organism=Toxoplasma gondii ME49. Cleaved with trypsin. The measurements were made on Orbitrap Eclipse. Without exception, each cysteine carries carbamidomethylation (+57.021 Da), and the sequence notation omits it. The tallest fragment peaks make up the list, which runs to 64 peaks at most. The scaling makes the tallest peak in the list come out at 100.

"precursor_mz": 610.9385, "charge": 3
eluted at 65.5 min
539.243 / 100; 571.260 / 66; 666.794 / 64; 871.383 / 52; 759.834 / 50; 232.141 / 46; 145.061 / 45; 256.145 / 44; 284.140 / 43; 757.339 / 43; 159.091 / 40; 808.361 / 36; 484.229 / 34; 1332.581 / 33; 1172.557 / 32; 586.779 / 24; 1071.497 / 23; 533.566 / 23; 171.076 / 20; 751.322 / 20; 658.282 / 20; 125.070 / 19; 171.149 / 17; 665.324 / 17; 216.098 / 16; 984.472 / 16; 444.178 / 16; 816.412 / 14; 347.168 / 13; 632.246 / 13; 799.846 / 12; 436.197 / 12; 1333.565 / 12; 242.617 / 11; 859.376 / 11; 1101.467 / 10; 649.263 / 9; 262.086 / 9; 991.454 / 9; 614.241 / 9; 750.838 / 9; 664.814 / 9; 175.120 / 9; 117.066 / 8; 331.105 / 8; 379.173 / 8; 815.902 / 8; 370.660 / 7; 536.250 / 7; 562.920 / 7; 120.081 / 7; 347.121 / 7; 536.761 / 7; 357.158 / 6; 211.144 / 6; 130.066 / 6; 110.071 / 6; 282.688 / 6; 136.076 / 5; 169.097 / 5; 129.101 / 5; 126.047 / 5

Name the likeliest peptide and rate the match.
SGAPWCTSLNWSHDGR
Estimated confidence: 99%

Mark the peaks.
y1	175.12
y2	232.14
y3	347.17
y4	484.23
y4++	242.62
y5	571.26
y6	757.34
y6++	379.17
y7	871.38
y7++	436.20
y8	984.47
y9	1071.50
y9++	536.25
y10	1172.56
y10++	586.78
y11	1332.58
y11++	666.79
y12++	759.83
y13++	808.36
y13+++	539.24
y14+++	562.92
b2	145.06
b3	216.10
y6-NH3++	370.66
y11-NH3++	658.28
y12-NH3++	751.32
y13-NH3++	799.85
a2	117.07
int(AP)	169.10
int(PW-CO)	256.15
int(CT)	262.09
int(PW)	284.14
int(WC)	347.12
immonium H	110.07
immonium W	159.09